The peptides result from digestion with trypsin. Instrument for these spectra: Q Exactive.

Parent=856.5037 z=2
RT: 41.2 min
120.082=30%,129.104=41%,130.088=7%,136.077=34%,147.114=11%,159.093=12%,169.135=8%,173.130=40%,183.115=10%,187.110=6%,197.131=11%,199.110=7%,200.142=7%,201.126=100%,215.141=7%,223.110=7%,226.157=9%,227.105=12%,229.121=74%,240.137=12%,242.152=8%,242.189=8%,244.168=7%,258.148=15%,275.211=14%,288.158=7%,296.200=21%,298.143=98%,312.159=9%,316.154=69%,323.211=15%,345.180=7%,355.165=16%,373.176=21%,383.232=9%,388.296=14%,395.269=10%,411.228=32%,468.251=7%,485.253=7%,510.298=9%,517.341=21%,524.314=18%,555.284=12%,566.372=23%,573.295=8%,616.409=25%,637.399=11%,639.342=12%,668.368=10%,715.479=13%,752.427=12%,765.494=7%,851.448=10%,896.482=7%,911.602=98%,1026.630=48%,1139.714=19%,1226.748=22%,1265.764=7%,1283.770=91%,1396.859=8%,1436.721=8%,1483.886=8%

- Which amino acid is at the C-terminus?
  Lysine (K)

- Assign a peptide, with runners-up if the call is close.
  DLSIGSIDPVVVELKK
Confidence: fairly confident

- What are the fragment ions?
  129.104 [y1-18] | 130.088 [y1-17] | 147.114 [y1] | 169.135 [int(PV-28)] | 197.131 [int(PV)] | 201.126 [a2] | 229.121 [b2] | 240.137 [int(SIG-18)] | 242.189 [int(LK)] | 258.148 [int(SIG)] | 275.211 [y2] | 288.158 [a3] | 296.200 [int(PVV)] | 298.143 [b3-18] | 312.159 [int(DPV)] | 316.154 [b3] | 345.180 [int(SIGS)] | 373.176 [int(GSID)] | 388.296 [y3] | 395.269 [int(PVVV)] | 411.228 [b4-18] | 468.251 [b5-18] | 517.341 [y4] | 524.314 [int(PVVVE)] | 555.284 [b6-18] | 573.295 [b6] | 616.409 [y5] | 637.399 [int(PVVVEL)] | 668.368 [b7-18] | 715.479 [y6] | 911.602 [y8] | 1026.630 [y9] | 1139.714 [y10] | 1226.748 [y11] | 1265.764 [y12-18] | 1283.770 [y12] | 1396.859 [y13] | 1483.886 [y14]

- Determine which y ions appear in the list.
  y1, y2, y3, y4, y5, y6, y8, y9, y10, y11, y12, y13 and y14.

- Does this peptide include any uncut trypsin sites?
  n = 1; after K15.